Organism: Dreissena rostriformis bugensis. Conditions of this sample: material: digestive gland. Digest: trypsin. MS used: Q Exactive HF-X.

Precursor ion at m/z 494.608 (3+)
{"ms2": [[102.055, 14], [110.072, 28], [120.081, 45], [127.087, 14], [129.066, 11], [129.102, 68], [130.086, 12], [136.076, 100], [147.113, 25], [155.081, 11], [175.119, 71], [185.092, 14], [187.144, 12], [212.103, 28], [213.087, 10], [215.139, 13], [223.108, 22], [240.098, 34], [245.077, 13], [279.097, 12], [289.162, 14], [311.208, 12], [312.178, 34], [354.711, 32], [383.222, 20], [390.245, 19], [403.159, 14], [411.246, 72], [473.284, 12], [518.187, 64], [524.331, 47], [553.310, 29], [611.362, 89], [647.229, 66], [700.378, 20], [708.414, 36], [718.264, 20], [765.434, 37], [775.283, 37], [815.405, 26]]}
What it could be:
* QTKPLVDFYSKR | 90%
PTMs: none | Molecular formula: C68H108N18O19 | Theoretical neutral mass: 1480.8038 Da | Cleavages seen: 5 of 11 | Precursor neutral mass: 1480.802 Da
Peak annotations:
- 120.081: imm. F
- 136.076: imm. Y
- 175.119: y1
- 212.103: b2-H2O
- 213.087: b2-NH3
- 390.245: y3
- 553.310: y4
- 700.378: y5
- 815.405: y6